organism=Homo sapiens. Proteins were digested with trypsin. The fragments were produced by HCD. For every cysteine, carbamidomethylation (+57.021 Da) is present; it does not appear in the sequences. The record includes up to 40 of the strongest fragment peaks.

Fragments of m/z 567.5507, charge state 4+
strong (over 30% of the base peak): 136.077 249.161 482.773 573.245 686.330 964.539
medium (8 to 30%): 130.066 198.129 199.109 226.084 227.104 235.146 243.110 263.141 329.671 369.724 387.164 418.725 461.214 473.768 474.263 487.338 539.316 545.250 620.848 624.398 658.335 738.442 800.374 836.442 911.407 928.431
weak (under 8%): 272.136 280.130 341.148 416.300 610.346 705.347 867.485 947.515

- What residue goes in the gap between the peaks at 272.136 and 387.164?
  Spacing 115.028 -> aspartate (D), residue mass 115.027.

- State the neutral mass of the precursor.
  2266.174 Da, calculated as (m/z − 1.00728) × 4.

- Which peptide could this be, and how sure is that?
  DRDWINQVYLPENHARLK, 0.99

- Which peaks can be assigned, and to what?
  136.077 [immonium Y], 199.109 [int(PE-CO)], 227.104 [int(PE)], 235.146 [int(VY-CO)], 243.110 [int(NQ)], 263.141 [int(VY)], 272.136 [b2], 341.148 [int(PEN)], 369.724 [y6++], 387.164 [b3], 416.300 [y3], 473.768 [y8-H2O++], 474.263 [y8-NH3++], 482.773 [y8++], 487.338 [y4], 539.316 [y9++], 545.250 [a4], 573.245 [b4], 620.848 [y10++], 624.398 [y5], 658.335 [a5], 686.330 [b5], 705.347 [int(PENHAR)], 738.442 [y6], 800.374 [b6], 867.485 [y7], 911.407 [b7-NH3], 928.431 [b7], 947.515 [y8-NH3], 964.539 [y8]

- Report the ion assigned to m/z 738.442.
  The peak at m/z 738.442 belongs to y6, i.e. the last 6 residues (NHARLK), charge 1+.

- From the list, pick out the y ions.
  y3, y4, y5, y6, y7, y8, y9 and y10.